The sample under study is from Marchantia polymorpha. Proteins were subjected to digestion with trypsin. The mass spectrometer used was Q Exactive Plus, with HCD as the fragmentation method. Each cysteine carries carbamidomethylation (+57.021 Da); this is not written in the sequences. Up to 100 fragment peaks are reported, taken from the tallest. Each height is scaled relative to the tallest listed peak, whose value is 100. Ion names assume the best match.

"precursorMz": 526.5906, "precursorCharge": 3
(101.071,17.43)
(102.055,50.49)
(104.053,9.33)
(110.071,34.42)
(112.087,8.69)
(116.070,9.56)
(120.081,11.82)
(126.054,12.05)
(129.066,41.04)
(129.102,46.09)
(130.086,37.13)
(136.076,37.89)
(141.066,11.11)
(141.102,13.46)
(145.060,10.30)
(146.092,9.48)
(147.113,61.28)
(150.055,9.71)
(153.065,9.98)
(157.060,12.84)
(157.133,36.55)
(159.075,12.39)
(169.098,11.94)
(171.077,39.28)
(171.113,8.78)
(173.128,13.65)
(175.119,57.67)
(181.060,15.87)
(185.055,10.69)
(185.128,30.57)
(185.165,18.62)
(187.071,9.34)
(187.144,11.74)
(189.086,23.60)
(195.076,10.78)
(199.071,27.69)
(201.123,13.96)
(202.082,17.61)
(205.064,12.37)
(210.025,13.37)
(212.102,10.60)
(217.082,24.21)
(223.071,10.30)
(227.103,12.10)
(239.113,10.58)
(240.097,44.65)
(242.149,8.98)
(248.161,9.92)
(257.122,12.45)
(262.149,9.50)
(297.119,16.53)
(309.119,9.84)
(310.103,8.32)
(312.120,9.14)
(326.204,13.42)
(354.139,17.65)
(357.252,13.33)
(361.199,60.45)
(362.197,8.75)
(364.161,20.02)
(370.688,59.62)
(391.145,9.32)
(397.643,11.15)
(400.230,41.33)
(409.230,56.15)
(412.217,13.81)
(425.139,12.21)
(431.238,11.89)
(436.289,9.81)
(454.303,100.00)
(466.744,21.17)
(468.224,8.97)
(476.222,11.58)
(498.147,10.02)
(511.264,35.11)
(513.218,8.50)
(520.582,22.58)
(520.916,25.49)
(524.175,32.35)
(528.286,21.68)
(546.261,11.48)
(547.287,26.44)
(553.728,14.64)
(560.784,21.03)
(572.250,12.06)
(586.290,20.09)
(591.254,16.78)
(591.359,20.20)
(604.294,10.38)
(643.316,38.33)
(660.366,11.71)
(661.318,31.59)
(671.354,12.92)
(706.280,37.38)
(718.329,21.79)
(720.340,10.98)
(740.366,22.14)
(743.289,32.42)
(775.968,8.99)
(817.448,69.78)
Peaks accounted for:
mz,ion
101.071,a1
102.055,imm E
110.071,imm H
129.102,y1-H2O
130.086,y1-NH3
147.113,y1
202.082,internal GGS
239.113,b2-H2O
240.097,b2-NH3
257.122,b2
297.119,b3-NH3
354.139,b4-NH3
357.252,y3
364.161,internal PEH
391.145,internal SSTD
400.230,y7-H2O++
409.230,y7++
436.289,y4-H2O
454.303,y4
466.744,y8++
520.582,parent-H2O+++
520.916,parent-NH3+++
553.728,b11-H2O++
560.784,y10++
591.359,y5
604.294,y11++
661.318,y13++
671.354,internal PEHPPL
743.289,b8-H2O
817.448,y7
Top hit: QQGGSSTDPEHPPLK
How sure: 99%
PTMs: none; Molecular formula: C66H104N20O25; Calculated mass: 1576.7481 Da; Precursor mass error: +1.2 ppm; Backbone bonds with an ion: 9 of 14; Precursor neutral mass: 1576.750 Da; Residues whose order the peaks leave open: S6-T7, P9-E10, P13-L14